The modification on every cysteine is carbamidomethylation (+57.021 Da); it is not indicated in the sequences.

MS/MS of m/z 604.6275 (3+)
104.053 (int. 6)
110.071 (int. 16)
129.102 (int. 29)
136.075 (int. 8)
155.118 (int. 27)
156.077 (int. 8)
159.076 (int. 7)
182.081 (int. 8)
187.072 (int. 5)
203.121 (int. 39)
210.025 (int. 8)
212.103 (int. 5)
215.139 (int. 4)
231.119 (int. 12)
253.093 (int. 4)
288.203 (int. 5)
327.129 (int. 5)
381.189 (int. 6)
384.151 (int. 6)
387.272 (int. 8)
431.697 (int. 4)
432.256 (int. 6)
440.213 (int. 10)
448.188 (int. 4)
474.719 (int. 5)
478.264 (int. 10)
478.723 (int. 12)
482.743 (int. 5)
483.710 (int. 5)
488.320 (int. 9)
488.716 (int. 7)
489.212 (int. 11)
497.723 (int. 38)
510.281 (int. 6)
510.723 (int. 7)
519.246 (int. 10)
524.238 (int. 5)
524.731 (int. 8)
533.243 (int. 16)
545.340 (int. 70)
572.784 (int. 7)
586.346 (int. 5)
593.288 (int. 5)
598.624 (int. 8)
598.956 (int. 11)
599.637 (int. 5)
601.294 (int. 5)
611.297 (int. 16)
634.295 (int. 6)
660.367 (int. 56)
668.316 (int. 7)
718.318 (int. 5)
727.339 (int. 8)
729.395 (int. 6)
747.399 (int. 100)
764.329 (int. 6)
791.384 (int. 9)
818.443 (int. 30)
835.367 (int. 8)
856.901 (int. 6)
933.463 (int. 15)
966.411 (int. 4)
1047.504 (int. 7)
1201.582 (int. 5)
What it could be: {"VMKHN(+0.98)GPNDASDGTVRL": "98%"}
PTMs: deamidation on N5
Chemical formula: C74H122N24O27S
Theoretical neutral mass: 1810.8632 Da
Precursor mass error: -1.4 ppm
Backbone bonds with an ion: 14 of 16
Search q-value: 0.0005
Source protein: Heterogeneous nuclear ribonucleoprotein H3 (HNRNPH3, P31942)
Residues: 4-20
Protein's organism: Homo sapiens
Neutral mass: 1810.861 Da
Fragment assignments: 288.203 [y2]; 387.272 [y3]; 488.320 [y4]; 545.340 [y5]; 660.367 [y6]; 747.399 [y7]; 818.443 [y8]; 933.463 [y9]; 1047.504 [y10]; 572.784 [y11(2+)]; 1201.582 [y12]; 601.294 [y12(2+)]; 727.339 [y14(2+)]; 791.384 [y15(2+)]; 856.901 [y16(2+)]; 231.119 [b2]; 611.297 [b5]; 668.316 [b6]; 440.213 [b8(2+)]; 497.723 [b9(2+)]; 533.243 [b10(2+)]; 729.395 [y7-H2O]; 478.264 [b4-H2O]; 593.288 [b5-H2O]; 431.697 [b8-NH3(2+)]; 488.716 [b9-H2O(2+)]; 489.212 [b9-NH3(2+)]; 524.238 [b10-H2O(2+)]; 524.731 [b10-NH3(2+)]; 203.121 [a2]; 598.624 [precursor-H2O(3+)]; 598.956 [precursor-NH3(3+)]; 159.076 [int AS]; 187.072 [int DA]; 212.103 [int PN]; 253.093 [int HN(+0.98)]; 327.129 [int PND]; 381.189 [int KHN(+0.98)]; 384.151 [int N(+0.98)GPN]; 104.053 [M immonium]; 110.071 [H immonium]

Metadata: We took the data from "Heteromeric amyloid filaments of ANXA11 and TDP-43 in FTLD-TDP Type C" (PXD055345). Species of origin: Homo sapiens. Sample details: material: prefrontal cortex, sarkosyl-insoluble filament extract; clinical group: FTLD-TDP type C; extract: sarkosyl-insoluble, chymotrypsin digest; fraction: 1. Peptides were generated by digestion with chymotrypsin. Spectra were recorded on Q Exactive Plus using HCD fragmentation.